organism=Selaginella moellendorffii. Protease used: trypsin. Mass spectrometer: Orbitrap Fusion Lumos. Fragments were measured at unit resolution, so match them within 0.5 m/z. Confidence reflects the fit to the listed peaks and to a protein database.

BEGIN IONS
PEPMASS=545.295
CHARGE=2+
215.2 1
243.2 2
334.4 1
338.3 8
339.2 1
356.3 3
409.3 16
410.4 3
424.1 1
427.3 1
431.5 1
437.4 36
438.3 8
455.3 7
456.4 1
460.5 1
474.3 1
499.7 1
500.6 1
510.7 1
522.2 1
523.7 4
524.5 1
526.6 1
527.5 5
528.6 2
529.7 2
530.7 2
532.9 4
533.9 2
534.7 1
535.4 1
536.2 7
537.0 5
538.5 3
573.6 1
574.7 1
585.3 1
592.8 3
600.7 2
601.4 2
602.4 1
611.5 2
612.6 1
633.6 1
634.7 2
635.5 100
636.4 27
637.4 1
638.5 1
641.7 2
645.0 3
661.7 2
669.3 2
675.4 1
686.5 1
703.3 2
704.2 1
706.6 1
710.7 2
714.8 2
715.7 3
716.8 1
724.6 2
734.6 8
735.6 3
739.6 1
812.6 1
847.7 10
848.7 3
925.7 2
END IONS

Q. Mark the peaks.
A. 409.3 [y3 +FDK], 538.5 [y4 +E], 635.5 [y5 +P], 734.6 [y6 +V], 847.7 [y7 +L], 243.2 [b2 +EL], 356.3 [b3 +L], 455.3 [b4 +V], 338.3 [b3-H2O], 437.4 [b4-H2O], 410.4 [y3 M+1], 438.3 [b4-H2O M+1], 456.4 [b4 M+1], 636.4 [y5 M+1], 735.6 [y6 M+1], 848.7 [y7 M+1]

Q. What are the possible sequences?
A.
1. ELLVPEFDK (prob. 99%)